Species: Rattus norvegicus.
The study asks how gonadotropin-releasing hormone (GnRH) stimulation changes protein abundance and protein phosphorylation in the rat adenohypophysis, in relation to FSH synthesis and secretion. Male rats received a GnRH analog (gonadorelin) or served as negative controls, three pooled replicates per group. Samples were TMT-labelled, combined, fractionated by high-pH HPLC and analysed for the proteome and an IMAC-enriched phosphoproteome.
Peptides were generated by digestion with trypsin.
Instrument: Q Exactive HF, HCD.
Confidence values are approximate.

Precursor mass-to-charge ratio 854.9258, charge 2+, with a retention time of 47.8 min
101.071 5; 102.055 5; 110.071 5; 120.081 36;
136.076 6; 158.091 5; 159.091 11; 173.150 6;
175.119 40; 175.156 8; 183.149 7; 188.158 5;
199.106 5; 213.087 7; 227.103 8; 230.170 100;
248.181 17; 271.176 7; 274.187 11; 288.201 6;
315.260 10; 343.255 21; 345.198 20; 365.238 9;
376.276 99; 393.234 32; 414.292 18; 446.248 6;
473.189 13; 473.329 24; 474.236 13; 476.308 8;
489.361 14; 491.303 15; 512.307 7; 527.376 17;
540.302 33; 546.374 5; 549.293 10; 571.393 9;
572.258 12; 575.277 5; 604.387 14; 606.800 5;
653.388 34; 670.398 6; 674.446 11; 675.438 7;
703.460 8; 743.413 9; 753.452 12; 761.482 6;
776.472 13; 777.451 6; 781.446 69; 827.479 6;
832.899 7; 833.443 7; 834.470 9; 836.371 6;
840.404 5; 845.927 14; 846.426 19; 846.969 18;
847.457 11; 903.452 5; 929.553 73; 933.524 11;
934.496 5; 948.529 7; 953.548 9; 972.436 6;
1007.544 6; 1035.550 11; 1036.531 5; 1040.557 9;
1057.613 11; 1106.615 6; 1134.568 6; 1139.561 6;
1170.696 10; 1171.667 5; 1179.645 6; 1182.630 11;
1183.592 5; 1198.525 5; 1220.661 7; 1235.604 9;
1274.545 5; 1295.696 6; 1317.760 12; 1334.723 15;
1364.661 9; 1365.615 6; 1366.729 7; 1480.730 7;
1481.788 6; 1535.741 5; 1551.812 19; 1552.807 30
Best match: [+229.1629]-DETSSSFGSFFLR (0.90)
Precursor error: +3.7 ppm | Intensity explained: 22% | Bond coverage: 6 of 12 | Protein's organism: Rattus norvegicus | Order taken from the database: F7-F11
What each peak is: y1 = 175.119; y2 = 288.201; y10 = 1134.568; y11 = 1235.604; y12 = 1364.661; b1 = 345.198; b2 = 474.236; b3 = 575.277; b6 = 836.371; y1-NH3 = 158.091; y2-NH3 = 271.176; a2 = 446.248; parent-H2O++ = 845.927; parent-NH3++ = 846.426; Imm-E = 102.055; Imm-F = 120.081; cleaved tag = 230.170
Another precursor seems to contribute: [+229.1629]-YFLQPEVLDK[+229.1629] (2+), giving y1 = 376.276; y2 = 491.303; b2 = 540.302; y3 = 604.387; b3 = 653.388; b4 = 781.446; y6 = 929.553; b6 = 1007.544; y7 = 1057.613; y8 = 1170.696; y9 = 1317.760; b9 = 1334.723